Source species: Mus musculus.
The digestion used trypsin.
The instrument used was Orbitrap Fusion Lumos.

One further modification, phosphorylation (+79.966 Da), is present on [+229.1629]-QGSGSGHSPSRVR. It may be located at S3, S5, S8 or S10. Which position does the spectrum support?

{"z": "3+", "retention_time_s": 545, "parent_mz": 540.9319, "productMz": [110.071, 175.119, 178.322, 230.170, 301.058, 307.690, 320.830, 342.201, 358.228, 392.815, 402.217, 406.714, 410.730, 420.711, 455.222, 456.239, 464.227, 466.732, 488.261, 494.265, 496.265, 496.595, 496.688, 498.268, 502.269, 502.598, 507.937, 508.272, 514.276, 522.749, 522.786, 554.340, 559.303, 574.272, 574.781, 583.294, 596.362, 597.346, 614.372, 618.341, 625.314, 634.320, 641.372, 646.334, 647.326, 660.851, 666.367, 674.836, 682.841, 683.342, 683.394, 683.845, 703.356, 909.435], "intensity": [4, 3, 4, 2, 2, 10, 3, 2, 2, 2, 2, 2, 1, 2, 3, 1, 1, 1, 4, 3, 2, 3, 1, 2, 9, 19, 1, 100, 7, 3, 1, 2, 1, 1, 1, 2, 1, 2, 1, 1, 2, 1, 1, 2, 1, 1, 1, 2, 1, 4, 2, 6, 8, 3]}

S8 bears the modification, and the peptide is [+229.1629]-QGSGSGHS[+79.9663]PSRVR. With the modification on S8 there is a fit to y5++ at 307.690 and y5 at 614.372; with it on S10 there is not. The observation of b7++ at 420.711, b5 at 646.334 and b6 at 703.356 is consistent with S8 and inconsistent with S5. The ion evidence from b7++ at 420.711, b5 at 646.334 and b6 at 703.356 matches a modified S8 and not a modification on S3.

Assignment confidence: 99%
Marked peaks: H immonium 110.071 | y1 175.119 | intact tag 230.170 | y5++ 307.690 | y6-H3PO4++ 342.201 | b1 358.228 | y7-H3PO4++ 410.730 | b7++ 420.711 | b8-H3PO4++ 455.222 | p-H3PO4+++ 508.272 | b4 559.303 | y12-H3PO4++ 583.294 | y5-H2O 596.362 | y5-NH3 597.346 | y5 614.372 | a5 618.341 | b11-H3PO4++ 625.314 | b5 646.334 | y6-H3PO4 683.394 | b6 703.356 | b8-H3PO4 909.435